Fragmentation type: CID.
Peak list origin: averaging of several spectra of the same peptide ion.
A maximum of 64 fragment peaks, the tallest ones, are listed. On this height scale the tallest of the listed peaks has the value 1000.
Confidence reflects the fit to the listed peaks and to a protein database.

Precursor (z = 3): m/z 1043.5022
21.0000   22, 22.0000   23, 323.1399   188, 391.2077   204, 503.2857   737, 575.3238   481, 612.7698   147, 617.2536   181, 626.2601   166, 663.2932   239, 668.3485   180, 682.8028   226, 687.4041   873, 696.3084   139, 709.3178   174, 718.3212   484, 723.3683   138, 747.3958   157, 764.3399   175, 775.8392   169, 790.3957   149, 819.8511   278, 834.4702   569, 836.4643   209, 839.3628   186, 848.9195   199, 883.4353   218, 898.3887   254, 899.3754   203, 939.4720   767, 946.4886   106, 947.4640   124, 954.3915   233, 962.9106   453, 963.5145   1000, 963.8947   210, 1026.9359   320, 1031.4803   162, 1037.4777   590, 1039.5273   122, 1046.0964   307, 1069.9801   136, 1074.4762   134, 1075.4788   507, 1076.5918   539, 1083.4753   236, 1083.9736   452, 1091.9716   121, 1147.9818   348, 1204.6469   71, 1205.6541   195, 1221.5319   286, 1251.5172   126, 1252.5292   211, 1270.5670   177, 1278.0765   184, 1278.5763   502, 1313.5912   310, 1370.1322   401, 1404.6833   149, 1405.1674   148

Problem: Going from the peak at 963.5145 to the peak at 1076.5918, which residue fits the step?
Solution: Observed difference: 113.0773. Matching residue: leucine or isoleucine (L/I). Residue mass: 113.0841.

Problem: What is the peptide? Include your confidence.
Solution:
1) AHNPGWTN[+0.9840]GDSILADSGTEQLEFIALSQR [0.99]

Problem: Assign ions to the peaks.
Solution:
- y4, 503.29
- y6, 687.40
- y7, 834.47
- y8, 963.51
- y9, 1076.59
- y10, 1204.65
- y17++, 939.47
- y19++, 1039.53
- b3, 323.14
- b6, 663.29
- b7, 764.34
- b12, 1251.52
- b12++, 626.26
- b13++, 682.80
- b14++, 718.32
- b15++, 775.84
- b18++, 898.39
- b19++, 962.91
- b20++, 1026.94
- b21++, 1083.48
- b22++, 1147.98
- b23++, 1221.53
- b24++, 1278.08
- b25++, 1313.59
- b26++, 1370.13
- y8-NH3, 946.49
- b12-H2O++, 617.25
- b14-H2O++, 709.32
- b17-NH3++, 839.36
- b19-NH3++, 954.39
- b21-H2O++, 1074.48
- precursor-H2O+++, 1037.48
- b21++ iso1, 1083.97
- b24++ iso1, 1278.58

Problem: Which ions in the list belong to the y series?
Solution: y4, y6, y7, y8, y9, y10, y17 and y19.

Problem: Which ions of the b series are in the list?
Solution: b3, b6, b7, b12, b13, b14, b15, b18, b19, b20, b21, b22, b23, b24, b25 and b26.

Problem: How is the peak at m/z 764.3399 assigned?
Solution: The m/z 764.3399 peak is b7, meaning the first 7 residues (AHNPGWT), charge 1+.

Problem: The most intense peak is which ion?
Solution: At m/z 963.5145 the ion is y8, which denotes the last 8 residues (EFIALSQR), charge 1+.